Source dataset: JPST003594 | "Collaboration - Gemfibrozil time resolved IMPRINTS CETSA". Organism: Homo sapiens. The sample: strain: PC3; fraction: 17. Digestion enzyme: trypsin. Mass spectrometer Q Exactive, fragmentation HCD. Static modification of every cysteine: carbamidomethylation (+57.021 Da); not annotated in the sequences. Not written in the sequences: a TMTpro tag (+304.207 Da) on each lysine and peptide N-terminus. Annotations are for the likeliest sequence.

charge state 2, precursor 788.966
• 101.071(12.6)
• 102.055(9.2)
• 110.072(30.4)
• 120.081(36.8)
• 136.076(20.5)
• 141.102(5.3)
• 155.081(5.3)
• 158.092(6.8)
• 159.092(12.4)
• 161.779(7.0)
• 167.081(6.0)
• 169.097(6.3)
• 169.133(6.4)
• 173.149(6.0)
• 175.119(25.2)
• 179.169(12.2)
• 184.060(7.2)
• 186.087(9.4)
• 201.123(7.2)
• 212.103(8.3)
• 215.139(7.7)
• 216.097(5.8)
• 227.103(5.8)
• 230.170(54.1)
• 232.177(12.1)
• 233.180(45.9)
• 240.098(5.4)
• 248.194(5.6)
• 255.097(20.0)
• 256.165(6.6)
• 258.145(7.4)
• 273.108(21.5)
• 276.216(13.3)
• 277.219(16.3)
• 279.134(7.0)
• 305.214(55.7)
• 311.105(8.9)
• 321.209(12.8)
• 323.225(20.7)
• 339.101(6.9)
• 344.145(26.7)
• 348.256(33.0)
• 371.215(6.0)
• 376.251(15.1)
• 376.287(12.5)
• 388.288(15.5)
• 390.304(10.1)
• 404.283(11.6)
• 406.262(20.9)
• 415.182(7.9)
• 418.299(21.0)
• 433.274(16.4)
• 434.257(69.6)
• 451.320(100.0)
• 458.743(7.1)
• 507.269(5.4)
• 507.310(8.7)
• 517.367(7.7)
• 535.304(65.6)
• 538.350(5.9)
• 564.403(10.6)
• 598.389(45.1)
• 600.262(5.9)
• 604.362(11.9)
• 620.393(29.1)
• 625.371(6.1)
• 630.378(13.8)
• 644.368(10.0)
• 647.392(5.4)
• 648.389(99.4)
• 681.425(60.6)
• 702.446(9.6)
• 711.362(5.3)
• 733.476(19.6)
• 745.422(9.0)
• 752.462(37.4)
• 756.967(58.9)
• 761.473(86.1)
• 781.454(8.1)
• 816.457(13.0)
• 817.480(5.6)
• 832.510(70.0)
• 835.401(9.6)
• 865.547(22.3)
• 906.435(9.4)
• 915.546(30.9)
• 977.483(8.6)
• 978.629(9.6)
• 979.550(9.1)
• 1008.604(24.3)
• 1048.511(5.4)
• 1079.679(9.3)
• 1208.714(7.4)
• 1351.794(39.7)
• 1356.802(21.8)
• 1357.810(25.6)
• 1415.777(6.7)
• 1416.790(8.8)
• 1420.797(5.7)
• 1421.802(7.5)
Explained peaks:
y1 451.32
y2 598.39
y3 745.42
y4 816.46
b1 434.26
b2 535.30
b3 648.39
b4 761.47
b5 832.51
b6 979.55
y3-CH4SO 681.43
y4-CH4SO 752.46
y5-CH4SO 865.55
y6-CH4SO 978.63
y7-CH4SO 1079.68
b3-H2O 630.38
b6-CH4SO 915.55
a1 406.26
a2 507.31
a3 620.39
a4 733.48
precursor-CH4SO^2 756.97
E immonium 102.06
F immonium 120.08
intact tag 305.21
Potential peptides:
1) ETLLAM(+15.99)FK	0.99
Modified residues: oxidation on M6; Formula: C60[13C]14H123N11[15N]4O19S; Monoisotopic mass: 1575.9191 Da; Explained intensity: 51%; Bond coverage: 7 of 7; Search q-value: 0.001; Protein: Threonine--tRNA ligase 1, cytoplasmic (TARS1, P26639); Taxon: Homo sapiens; Neutral mass: 1575.917 Da